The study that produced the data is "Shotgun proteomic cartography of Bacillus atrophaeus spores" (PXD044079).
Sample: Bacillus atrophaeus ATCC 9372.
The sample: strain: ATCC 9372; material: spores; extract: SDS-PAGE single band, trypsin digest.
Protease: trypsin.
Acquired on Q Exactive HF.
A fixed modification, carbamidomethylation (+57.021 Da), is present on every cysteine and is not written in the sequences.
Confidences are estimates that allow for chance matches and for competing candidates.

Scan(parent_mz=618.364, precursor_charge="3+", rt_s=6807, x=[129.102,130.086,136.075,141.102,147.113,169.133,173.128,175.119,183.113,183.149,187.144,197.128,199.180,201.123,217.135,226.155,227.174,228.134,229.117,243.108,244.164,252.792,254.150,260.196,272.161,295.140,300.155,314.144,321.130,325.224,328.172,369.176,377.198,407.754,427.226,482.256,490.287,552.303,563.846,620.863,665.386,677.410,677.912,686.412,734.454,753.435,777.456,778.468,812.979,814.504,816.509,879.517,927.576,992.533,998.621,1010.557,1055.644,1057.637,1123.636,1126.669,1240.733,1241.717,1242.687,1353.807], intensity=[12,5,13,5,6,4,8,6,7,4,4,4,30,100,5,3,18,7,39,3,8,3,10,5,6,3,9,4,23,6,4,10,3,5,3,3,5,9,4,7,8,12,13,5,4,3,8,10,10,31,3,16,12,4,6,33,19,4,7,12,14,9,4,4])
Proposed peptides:
1) DLASILNAGALPVKLTEK [99%]
Elemental formula: C83H145N21O26 | Share of listed intensity explained: 58% | Bonds covered: 12 of 17 | Organism: Bacillus atrophaeus | Residues whose order the peaks leave open: D1-L2, S4-I5, P12-K14, T16-E17
What each peak is:
y1-18	129.102
y1-17	130.086
y1	147.113
internal-PV-28	169.133
internal-PV	197.128
a2	201.123
internal-LN	228.134
b2	229.117
internal-NAG	243.108
a3	272.161
b3	300.155
internal-NAGA	314.144
internal-PVK	325.224
b4-18	369.176
y3	377.198
y7^2	407.754
b5-18	482.256
y4	490.287
y11^2	563.846
y12^2	620.863
y13^2	677.410
y13^2 iso1	677.912
y15^2	777.456
y16^2	812.979
y7	814.504
y8	927.576
y9	998.621
y10	1055.644
y11	1126.669
y12	1240.733
y13	1353.807
Probable second peptide in the scan: ILMTLIYELK [z=2] - b2 227.174, y2 260.196, y4 552.303, y5 665.386, y6 778.468, y7 879.517, y8 1010.557, y9 1123.636